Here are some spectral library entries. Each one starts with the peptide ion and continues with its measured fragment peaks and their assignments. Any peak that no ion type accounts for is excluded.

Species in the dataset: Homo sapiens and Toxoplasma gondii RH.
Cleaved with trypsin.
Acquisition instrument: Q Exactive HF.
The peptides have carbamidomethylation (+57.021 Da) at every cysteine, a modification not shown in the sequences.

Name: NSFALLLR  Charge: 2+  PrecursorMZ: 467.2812
120.081	22	Imm-F
174.088	4	a2
175.119	16	y1
202.083	3	b2
271.177	10	y2-17
288.204	10	y2
298.212	3	int ALL
349.151	6	b3
384.262	4	y3-17
401.288	16	y3
514.373	36	y4
585.410	100	y5
732.477	90	y6
819.505	15	y7
Match probability: 99%

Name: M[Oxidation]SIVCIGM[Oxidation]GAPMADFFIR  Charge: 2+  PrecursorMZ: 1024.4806
120.081	1	Imm-F
175.120	2	y1
235.075	3	b2
284.161	1	b3-64
320.165	2	a3
330.150	2	b3-18
348.159	13	b3
373.191	1	int IVC
419.235	1	a4
435.268	1	y3
447.228	4	b4
582.342	19	y4
768.398	6	y6
979.463	5	y8-17
996.501	76	y8
1067.528	10	y9
1124.555	39	y10
1264.618	100	y12-64
1328.615	42	y12
1377.701	27	y13-64
1537.731	54	y14-64
1601.740	24	y14
1636.794	26	y15-64
Match probability: 99%

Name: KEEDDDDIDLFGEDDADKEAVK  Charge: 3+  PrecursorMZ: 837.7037
446.263	4	y4
538.207	3	b9^2+
574.357	5	y5
588.774	9	y11^2+
662.305	12	y12^2+
689.382	3	y6
718.854	8	y13^2+
732.268	3	b6
760.424	8	y7
776.362	4	y14^2+
829.283	4	b7-18
832.033	7	precursor-17^3+
847.297	31	b7
875.448	10	y8
960.376	11	b8
990.476	23	y9
1057.388	8	b9-18
1075.405	100	b9
1101.511	3	y10-18
1119.519	16	y10
1127.479	5	y20^2+
1133.467	4	b20^2+
1158.523	14	y11-18
1170.481	6	b10-18
1176.538	90	y11
1188.492	56	b10
1323.612	45	y12
1335.568	10	b11
Match probability: 99%